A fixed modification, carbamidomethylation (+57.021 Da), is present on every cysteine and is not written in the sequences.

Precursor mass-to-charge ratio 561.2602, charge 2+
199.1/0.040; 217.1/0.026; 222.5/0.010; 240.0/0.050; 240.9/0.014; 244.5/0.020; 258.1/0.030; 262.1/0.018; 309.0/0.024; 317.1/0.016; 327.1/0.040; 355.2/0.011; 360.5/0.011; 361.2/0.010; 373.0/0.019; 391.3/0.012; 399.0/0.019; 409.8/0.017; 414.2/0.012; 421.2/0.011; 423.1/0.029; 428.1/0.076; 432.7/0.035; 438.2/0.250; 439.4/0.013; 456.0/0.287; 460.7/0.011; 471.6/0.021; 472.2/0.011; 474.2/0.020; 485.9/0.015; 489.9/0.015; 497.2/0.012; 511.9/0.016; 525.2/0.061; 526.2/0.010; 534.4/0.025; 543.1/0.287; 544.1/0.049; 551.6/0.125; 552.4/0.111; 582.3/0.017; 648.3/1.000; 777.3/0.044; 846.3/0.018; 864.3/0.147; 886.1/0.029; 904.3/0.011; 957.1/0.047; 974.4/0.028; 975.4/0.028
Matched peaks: 240.0 b2-18, 258.1 b2, 327.1 b3-18, 432.7 y8^2, 474.2 b4, 552.4 prec-18^2, 648.3 y6, 864.3 y8, 974.4 y9-18
Likeliest peptide: EQSEPSM(+15.99)VAK, secure
Calculated mass: 1120.5070 Da | Precursor mass error: -1.1 ppm | Explained intensity: 45% | Cleavages seen: 2 of 9 | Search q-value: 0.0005 | Observed mass: 1120.506 Da

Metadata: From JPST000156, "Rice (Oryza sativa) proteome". The sample under study is from Oryza sativa. Conditions of this sample: material: undifferentiated cultured cells; extract: tryptic digest; fraction: SCX fraction 1. The digestion used trypsin. Tandem mass spectra were obtained on LTQ Orbitrap. Fragments were measured at unit resolution, so match them within 0.5 m/z.